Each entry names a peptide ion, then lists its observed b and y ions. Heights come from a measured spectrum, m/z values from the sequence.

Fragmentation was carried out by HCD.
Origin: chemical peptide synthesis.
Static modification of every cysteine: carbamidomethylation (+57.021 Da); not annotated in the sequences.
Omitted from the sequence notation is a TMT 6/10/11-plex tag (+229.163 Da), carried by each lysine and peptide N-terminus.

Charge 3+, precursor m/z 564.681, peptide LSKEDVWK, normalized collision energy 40
343.254 17 <b1+>
376.276 37 <y1+>
394.276 3 <b3++>
430.286 7 <b2+>
458.797 7 <b4++>
516.310 100 <b5++>
562.355 34 <y2+>
565.845 11 <b6++>
631.879 5 <y6++>
658.884 6 <b7++>
661.423 39 <y3+>
675.395 20 <y7++>
776.450 13 <y4+>
905.493 9 <y5+>
916.587 1 <b4+>
1031.614 13 <b5+>
1130.682 5 <b6+>
1316.761 1 <b7+>
1349.783 1 <y7+>

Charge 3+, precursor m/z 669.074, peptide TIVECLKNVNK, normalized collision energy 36
331.218 100 <b1+>
376.276 63 <y1+>
444.302 81 <b2+>
490.319 95 <y2+>
530.848 39 <y5++>
543.370 61 <b3+>
587.390 21 <y6++>
589.387 46 <y3+>
651.896 66 <b7++>
667.405 66 <y7++>
672.413 57 <b4+>
703.430 86 <y4+>
708.918 69 <b8++>
731.926 62 <y8++>
758.452 44 <b9++>
781.460 84 <y9++>
815.474 43 <b10++>
832.444 35 <b5+>
838.003 82 <y10++>
945.528 27 <b6+>
1060.688 20 <y5+>
1173.772 6 <y6+>
1302.786 4 <b7+>
1333.803 13 <y7+>
1416.828 4 <b8+>
1462.845 8 <y8+>
1515.897 3 <b9+>
1561.914 3 <y9+>

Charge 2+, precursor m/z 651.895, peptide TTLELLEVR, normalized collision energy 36
175.119 54 <y1+>
274.187 100 <y2+>
331.218 16 <b1+>
403.230 4 <y3+>
432.266 15 <b2+>
516.314 5 <y4+>
545.350 15 <b3+>
629.398 26 <y5+>
674.392 85 <b4+>
758.441 11 <y6+>
787.476 85 <b5+>
871.525 11 <y7+>
900.560 44 <b6+>
972.572 26 <y8+>
1029.603 63 <b7+>
1128.671 13 <b8+>

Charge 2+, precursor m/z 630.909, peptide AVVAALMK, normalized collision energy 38
301.207 95 <b1+>
376.276 53 <y1+>
400.276 100 <b2+>
499.344 70 <b3+>
507.316 47 <y2+>
570.381 62 <b4+>
620.400 36 <y3+>
641.418 68 <b5+>
691.437 40 <y4+>
754.502 49 <b6+>
762.474 64 <y5+>
861.543 49 <y6+>
885.543 12 <b7+>
960.611 29 <y7+>

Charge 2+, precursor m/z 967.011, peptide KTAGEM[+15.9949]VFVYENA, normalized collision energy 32
204.098 11 <y2+>
333.140 3 <y3+>
496.204 4 <y4+>
546.810 40 <b6++>
587.428 6 <b1+>
596.344 69 <b7++>
669.878 100 <b8++>
688.476 3 <b2+>
719.412 60 <b9++>
759.513 3 <b3+>
800.944 11 <b10++>
816.534 2 <b4+>
865.465 8 <b11++>
922.487 2 <b12++>
945.577 6 <b5+>
1092.612 3 <b6+>
1191.681 5 <b7+>
1338.749 5 <b8+>
1437.818 3 <b9+>

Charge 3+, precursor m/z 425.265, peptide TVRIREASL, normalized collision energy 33
132.102 100 <y1+>
219.134 52 <y2+>
293.697 52 <b3++>
331.218 24 <b1+>
428.290 7 <b5++>
430.286 21 <b2+>
472.288 10 <y8++>
492.811 10 <b6++>
528.330 17 <b7++>
571.846 3 <b8++>
575.315 17 <y5+>
688.399 24 <y6+>

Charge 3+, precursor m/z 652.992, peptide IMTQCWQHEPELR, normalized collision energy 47
175.119 75 <y1+>
288.203 93 <y2+>
343.254 100 <b1+>
417.246 3 <y3+>
474.295 86 <b2+>
514.298 81 <y4+>
575.342 48 <b3+>
643.341 12 <y5+>
703.401 37 <b4+>
780.400 14 <y6+>
863.432 17 <b5+>
908.458 4 <y7+>
1049.511 2 <b6+>
1094.538 1 <y8+>
1177.570 2 <b7+>

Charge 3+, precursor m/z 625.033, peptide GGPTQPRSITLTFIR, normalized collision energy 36
175.119 100 <y1+>
344.213 30 <b2+>
462.267 10 <b7++>
536.319 10 <y4+>
542.314 30 <b4+>
602.364 10 <y10++>
612.849 20 <b10++>
649.403 10 <y5+>
669.391 30 <b11++>
670.372 50 <b5+>
719.914 60 <b12++>
750.451 20 <y6+>
793.449 40 <b13++>
793.954 30 <y14++>
849.991 20 <b14++>
950.567 20 <y8+>

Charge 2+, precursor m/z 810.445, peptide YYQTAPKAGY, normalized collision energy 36
393.234 41 <b1+>
556.297 25 <b2+>
655.879 22 <b7++>
667.398 5 <y4+>
684.355 34 <b3+>
691.398 11 <b8++>
719.908 7 <b9++>
764.450 100 <y5+>
785.403 40 <b4+>
835.488 28 <y6+>
856.440 44 <b5+>
936.535 19 <y7+>
953.493 2 <b6+>
1064.594 10 <y8+>
1227.657 16 <y9+>

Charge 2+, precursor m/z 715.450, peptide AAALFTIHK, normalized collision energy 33
301.207 37 <b1+>
372.244 31 <b2+>
376.276 100 <y1+>
443.282 49 <b3+>
513.335 75 <y2+>
556.366 52 <b4+>
565.350 6 <y8++>
626.419 19 <y3+>
703.434 30 <b5+>
727.466 34 <y4+>
804.482 40 <b6+>
874.535 40 <y5+>
917.566 28 <b7+>
987.619 21 <y6+>
1054.625 26 <b8+>
1058.656 18 <y7+>
1129.693 17 <y8+>

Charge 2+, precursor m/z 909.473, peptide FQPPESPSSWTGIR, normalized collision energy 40
175.119 31 <y1+>
288.203 2 <y2+>
345.224 8 <y3+>
377.239 100 <b1+>
446.272 5 <y4+>
505.297 76 <b2+>
602.350 5 <b3+>
632.352 6 <y5+>
657.328 4 <y12++>
719.383 7 <y6+>
806.416 2 <y7+>
828.445 7 <b5+>
903.468 22 <y8+>
915.477 10 <b6+>
990.500 30 <y9+>
1099.562 2 <b8+>
1119.543 9 <y10+>
1186.594 3 <b9+>
1216.596 23 <y11+>
1313.648 44 <y12+>
1441.707 3 <y13+>
1643.827 3 <b13+>

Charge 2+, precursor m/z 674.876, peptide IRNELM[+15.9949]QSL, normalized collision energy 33
132.102 13 <y1+>
219.134 31 <y2+>
343.254 16 <b1+>
347.193 15 <y3+>
371.724 28 <b4++>
428.266 20 <b5++>
494.228 7 <y4+>
499.355 5 <b2+>
501.784 37 <b6++>
565.813 71 <b7++>
609.329 100 <b8++>
613.398 7 <b3+>
742.441 16 <b4+>
855.525 17 <b5+>
1002.560 14 <b6+>
1130.619 12 <b7+>

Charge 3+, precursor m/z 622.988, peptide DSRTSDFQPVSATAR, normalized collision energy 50
175.119 100 <y1+>
246.156 14 <y2+>
294.669 8 <b3++>
345.197 34 <b1+>
347.204 6 <y3+>
388.709 6 <b5++>
418.241 5 <y4+>
432.229 10 <b2+>
446.222 82 <b6++>
505.273 17 <y5+>
519.756 11 <b7++>
583.786 24 <b8++>
604.341 8 <y6+>
632.312 7 <b9++>
701.394 26 <y7+>
829.453 3 <y8+>
891.437 8 <b6+>
976.521 3 <y9+>